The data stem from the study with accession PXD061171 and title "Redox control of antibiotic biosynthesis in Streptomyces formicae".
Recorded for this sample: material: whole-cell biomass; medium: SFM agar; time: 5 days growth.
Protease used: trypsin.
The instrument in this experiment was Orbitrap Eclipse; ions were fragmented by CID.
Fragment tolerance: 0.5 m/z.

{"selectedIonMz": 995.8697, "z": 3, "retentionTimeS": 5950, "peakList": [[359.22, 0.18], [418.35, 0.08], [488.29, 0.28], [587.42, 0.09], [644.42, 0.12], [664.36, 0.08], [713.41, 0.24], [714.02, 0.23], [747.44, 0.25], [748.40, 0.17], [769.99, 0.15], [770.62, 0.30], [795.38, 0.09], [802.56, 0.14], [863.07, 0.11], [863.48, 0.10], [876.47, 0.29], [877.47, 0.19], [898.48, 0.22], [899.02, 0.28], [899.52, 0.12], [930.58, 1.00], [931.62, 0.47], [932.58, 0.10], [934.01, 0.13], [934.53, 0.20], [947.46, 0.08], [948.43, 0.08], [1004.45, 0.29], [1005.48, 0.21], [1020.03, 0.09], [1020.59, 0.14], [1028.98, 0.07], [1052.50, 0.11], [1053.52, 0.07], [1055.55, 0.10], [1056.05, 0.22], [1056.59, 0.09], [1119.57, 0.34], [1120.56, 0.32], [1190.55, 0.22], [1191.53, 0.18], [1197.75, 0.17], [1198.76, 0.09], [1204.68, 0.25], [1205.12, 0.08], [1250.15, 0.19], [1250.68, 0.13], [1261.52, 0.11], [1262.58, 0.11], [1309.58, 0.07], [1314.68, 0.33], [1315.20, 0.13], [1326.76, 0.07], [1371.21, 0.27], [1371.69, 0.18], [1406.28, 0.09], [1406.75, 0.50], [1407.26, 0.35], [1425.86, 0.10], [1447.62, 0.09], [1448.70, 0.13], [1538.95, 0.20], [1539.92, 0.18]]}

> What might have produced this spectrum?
{"[TMTpro]-LILSAQPGIEVIGEAADGAEC[Carbamidomethyl]VELAR": 0.99}

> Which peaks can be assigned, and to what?
359.22 (y3), 418.35 (b1), 488.29 (y4), 587.42 (y5), 644.42 (b3), 713.41 (b4-H2O or b11++), 747.44 (y6), 802.56 (b5), 863.07 (b14++), 876.47 (y7), 877.47 (y7 13C), 899.02 (b15++), 930.58 (b6), 931.62 (b6 13C), 934.53 (b16++), 947.46 (y8), 1004.45 (y9), 1005.48 (y9 13C), 1028.98 (y20++), 1056.05 (b19++), 1119.57 (y10), 1190.55 (y11), 1191.53 (y11 13C), 1197.75 (b9), 1198.76 (b9 13C), 1250.15 (b22++), 1261.52 (y12), 1314.68 (b23++), 1326.76 (b10), 1371.21 (b24++), 1406.28 (b25++), 1425.86 (b11), 1447.62 (y14), 1538.95 (b12), 1539.92 (b12 13C)

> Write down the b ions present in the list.
b1, b3, b5, b6, b9, b10, b11, b12, b14, b15, b16, b19, b22, b23, b24 and b25.

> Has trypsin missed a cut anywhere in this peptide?
Missed cleavages: none.

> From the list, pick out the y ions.
y3, y4, y5, y6, y7, y8, y9, y10, y11, y12, y14 and y20.